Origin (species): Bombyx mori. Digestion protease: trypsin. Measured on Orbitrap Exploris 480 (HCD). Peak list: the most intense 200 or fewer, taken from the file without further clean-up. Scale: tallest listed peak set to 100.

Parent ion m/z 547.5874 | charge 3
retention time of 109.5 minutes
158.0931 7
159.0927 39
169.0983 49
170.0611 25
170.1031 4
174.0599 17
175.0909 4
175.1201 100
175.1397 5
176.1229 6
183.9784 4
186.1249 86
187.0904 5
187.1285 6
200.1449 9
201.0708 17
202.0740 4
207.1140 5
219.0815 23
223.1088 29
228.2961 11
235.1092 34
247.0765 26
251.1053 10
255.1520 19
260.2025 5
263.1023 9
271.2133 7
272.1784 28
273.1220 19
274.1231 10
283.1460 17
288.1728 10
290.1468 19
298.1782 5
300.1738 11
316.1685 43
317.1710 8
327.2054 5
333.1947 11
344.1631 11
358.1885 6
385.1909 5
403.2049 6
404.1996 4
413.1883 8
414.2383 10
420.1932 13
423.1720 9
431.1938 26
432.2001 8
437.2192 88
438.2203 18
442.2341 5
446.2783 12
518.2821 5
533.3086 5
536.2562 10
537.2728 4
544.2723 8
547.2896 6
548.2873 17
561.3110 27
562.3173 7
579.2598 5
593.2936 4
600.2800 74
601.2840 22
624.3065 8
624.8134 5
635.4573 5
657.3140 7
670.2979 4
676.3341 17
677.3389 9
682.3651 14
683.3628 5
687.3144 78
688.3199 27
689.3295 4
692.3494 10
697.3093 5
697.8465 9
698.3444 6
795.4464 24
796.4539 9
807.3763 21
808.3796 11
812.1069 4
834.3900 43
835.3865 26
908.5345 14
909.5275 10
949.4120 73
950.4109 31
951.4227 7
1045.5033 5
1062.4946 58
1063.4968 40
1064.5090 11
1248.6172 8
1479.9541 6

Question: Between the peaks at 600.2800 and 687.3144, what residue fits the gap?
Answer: The difference is 87.0344, which corresponds to serine (S), residue mass 87.0320.

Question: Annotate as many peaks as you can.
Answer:
175.1201  y1+
290.1468  y2+
437.2192  y3+
600.2800  y4+
687.3144  y5+
344.1631  y5++
834.3900  y6+
949.4120  y7+
1062.4946  y8+
624.3065  y9++
697.8465  y10++
247.0765  b2+
579.2598  b4+
692.3494  b5+
807.3763  b6+
158.0931  y1-NH3+
273.1220  y2-NH3+
420.1932  y3-NH3+
219.0815  a2+
207.1140  internal FS-CO
223.1088  internal SY-CO
235.1092  internal FS
251.1053  internal SY
263.1023  internal DF
333.1947  internal FK[+57.0215]
414.2383  internal K[+57.0215]ID
446.2783  internal FK[+57.0215]I
561.3110  internal DFK[+57.0215]I
176.1229  y1+ isotope
438.2203  y3+ isotope
562.3173  internal DFK[+57.0215]I isotope
601.2840  y4+ isotope
624.8134  y9++ isotope
688.3199  y5+ isotope
689.3295  y5+ 2nd isotope
698.3444  y10++ isotope
808.3796  b6+ isotope
835.3865  y6+ isotope
950.4109  y7+ isotope
951.4227  y7+ 2nd isotope
1063.4968  y8+ isotope
1064.5090  y8+ 2nd isotope

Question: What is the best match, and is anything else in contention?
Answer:
#1 MDFK[+57.0215]IDFSYFDR (probable, 90%)

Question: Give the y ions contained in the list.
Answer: y1, y2, y3, y4, y5, y6, y7, y8, y9 and y10.

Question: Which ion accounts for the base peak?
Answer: You are looking at y1+ at m/z 175.1201, which corresponds to the last residue (R), charge 1+.